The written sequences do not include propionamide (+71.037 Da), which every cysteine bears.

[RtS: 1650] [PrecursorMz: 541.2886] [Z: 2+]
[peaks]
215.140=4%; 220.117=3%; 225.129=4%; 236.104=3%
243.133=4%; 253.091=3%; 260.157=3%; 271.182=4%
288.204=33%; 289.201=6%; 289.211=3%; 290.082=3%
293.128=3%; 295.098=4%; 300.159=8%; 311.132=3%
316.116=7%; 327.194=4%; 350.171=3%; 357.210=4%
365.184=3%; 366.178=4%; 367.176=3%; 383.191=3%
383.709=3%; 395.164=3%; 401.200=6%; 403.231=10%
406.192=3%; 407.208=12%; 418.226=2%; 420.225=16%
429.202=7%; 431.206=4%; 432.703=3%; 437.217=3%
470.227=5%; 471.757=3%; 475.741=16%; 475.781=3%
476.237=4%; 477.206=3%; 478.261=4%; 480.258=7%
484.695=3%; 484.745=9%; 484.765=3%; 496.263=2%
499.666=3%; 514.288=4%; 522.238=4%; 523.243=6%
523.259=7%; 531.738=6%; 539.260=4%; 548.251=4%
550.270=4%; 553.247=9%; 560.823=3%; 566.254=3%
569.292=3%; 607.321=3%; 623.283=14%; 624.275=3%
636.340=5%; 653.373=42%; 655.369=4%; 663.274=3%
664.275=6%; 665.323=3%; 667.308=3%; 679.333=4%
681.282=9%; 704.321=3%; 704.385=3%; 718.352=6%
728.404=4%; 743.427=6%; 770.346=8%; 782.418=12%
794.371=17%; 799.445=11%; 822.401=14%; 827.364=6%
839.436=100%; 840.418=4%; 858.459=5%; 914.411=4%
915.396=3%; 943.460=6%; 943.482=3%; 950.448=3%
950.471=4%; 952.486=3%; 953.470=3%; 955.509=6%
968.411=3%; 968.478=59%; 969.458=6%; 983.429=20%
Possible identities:
#1 LEGELHDLR (0.99)
PTMs: none | Monoisotopic mass: 1080.5564 Da | Mass error: +5.8 ppm | Protein match: Prelamin-A/C (LMNA, P02545) | Residues: 158-166 | Organism: Homo sapiens
Matched peaks: 215.140 a2, 243.133 b2, 271.182 y2-NH3, 288.204 y2, 300.159 b3, 316.116 int. EGE, 327.194 y5++, 366.178 int. LHD, 383.191 y6-NH3++, 403.231 y3, 420.225 y7++, 429.202 b4, 437.217 int. GELH, 475.741 y8-H2O++, 476.237 y8-NH3++, 484.745 y8++, 523.259 y4-NH3, 636.340 y5-NH3, 653.373 y5, 679.333 b6, 782.418 y6, 794.371 b7, 822.401 y7-NH3, 839.436 y7, 950.471 y8-H2O, 968.478 y8

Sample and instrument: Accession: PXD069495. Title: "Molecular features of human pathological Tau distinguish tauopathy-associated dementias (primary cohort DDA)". The specimen is from Homo sapiens. The sample: material: cerebral cortex; clinical group: Alzheimer disease; extract: sarkosyl-insoluble fraction. The protein sample was treated with trypsin for digestion. Mass spectrometer: timsTOF Pro.